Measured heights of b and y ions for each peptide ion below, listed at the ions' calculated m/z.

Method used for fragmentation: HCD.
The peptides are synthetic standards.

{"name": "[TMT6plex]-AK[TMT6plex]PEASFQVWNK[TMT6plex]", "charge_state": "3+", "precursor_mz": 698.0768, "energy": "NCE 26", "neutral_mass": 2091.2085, "msms": [[301.207,20,"b1"],[329.736,70,"b2++"],[338.703,40,"y3++"],[376.276,120,"y1"],[388.237,20,"y4++"],[442.784,160,"b4++"],[452.266,20,"y5++"],[478.302,100,"b5++"],[490.319,330,"y2"],[521.818,170,"b6++"],[525.800,10,"y6++"],[595.353,250,"b7++"],[658.465,40,"b2"],[659.382,999,"b8++"],[676.398,699,"y3"],[708.916,969,"b9++"],[717.883,20,"y10++"],[775.466,260,"y4"],[801.956,170,"b10++"],[858.977,80,"b11++"],[896.512,50,"y11++"],[903.525,100,"y5"],[955.598,20,"b5"],[1042.630,40,"b6"],[1050.593,40,"y6"],[1137.625,40,"y7"],[1189.698,50,"b7"],[1208.662,40,"y8"],[1317.757,50,"b8"],[1416.825,50,"b9"],[1434.758,40,"y10"]]}

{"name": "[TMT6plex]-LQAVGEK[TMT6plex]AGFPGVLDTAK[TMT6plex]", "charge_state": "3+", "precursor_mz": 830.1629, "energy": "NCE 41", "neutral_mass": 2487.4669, "msms": [[343.254,869,"b1"],[376.276,829,"y1"],[447.313,440,"y2"],[471.313,819,"b2"],[515.311,20,"y8++"],[542.350,729,"b3"],[548.361,999,"y3"],[592.874,300,"b7++"],[628.392,250,"b8++"],[641.418,430,"b4"],[656.903,500,"b9++"],[663.387,390,"y4"],[698.440,160,"b5"],[730.437,370,"b10++"],[776.472,330,"y5"],[778.964,20,"b11++"],[807.474,230,"b12++"],[827.482,240,"b6"],[831.503,40,"y12++"],[857.009,90,"b13++"],[875.540,90,"y6"],[913.551,60,"b14++"],[924.535,40,"y14++"],[932.561,100,"y7"],[971.064,70,"b15++"],[1009.588,30,"y16++"],[1029.614,549,"y8"],[1176.683,30,"y9"],[1184.740,60,"b7"],[1233.704,60,"y10"],[1255.777,60,"b8"],[1304.741,70,"y11"],[1312.799,40,"b9"],[1459.867,40,"b10"]]}

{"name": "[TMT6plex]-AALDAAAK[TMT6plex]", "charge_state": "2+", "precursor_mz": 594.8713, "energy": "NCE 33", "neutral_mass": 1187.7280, "msms": [[301.207,320,"b1"],[372.244,170,"b2"],[376.276,609,"y1"],[447.313,350,"y2"],[485.328,170,"b3"],[589.387,899,"y4"],[600.355,999,"b4"],[671.393,210,"b5"],[704.414,410,"y5"],[742.430,160,"b6"],[813.467,370,"b7"],[817.498,340,"y6"],[888.535,340,"y7"]]}

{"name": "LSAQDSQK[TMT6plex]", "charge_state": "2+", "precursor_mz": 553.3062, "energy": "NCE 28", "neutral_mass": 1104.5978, "msms": [[201.123,190,"b2"],[376.276,769,"y1"],[400.219,220,"b4"],[417.730,410,"y5++"],[453.248,519,"y6++"],[496.764,200,"y7++"],[504.334,450,"y2"],[515.246,250,"b5"],[591.366,749,"y3"],[602.278,70,"b6"],[706.393,999,"y4"],[834.452,280,"y5"],[905.489,80,"y6"],[992.521,80,"y7"]]}

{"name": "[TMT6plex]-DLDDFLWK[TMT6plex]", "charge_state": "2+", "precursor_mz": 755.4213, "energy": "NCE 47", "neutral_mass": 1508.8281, "msms": [[345.197,699,"b1"],[376.276,350,"y1"],[458.281,120,"b2"],[562.355,220,"y2"],[573.308,340,"b3"],[675.439,50,"y3"],[688.335,999,"b4"],[822.508,30,"y4"],[835.404,220,"b5"],[937.534,20,"y5"],[948.488,50,"b6"]]}